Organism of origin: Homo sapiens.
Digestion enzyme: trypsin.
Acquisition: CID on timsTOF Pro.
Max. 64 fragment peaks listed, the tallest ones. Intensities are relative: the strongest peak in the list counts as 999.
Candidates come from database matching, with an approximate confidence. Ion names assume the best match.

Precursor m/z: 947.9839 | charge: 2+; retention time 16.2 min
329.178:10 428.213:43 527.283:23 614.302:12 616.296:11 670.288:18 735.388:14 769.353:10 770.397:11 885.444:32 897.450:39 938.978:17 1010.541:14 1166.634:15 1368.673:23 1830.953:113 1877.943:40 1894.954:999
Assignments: parent 1894.954 | b5 428.213 | y7 897.450 | b10 885.444 | b6 527.283 | y12 1368.673 | y5 670.288 | parent-H2O++ 938.978 | y10 1166.634 | b15-NH3++ 735.388 | y8 1010.541 | b7 614.302 | y6 769.353
ID: (ac)-ASGVAVSDGVIKVFNDM(ox)K [fairly confident, 90%]
Formula: C82H135N21O28S
Bonds covered: 8 of 17
Protein match: Cofilin-1 (CFL1, P23528)
Location: 2-19
Residues the ladder does not order: A1-A5, G9-V10, F14-K18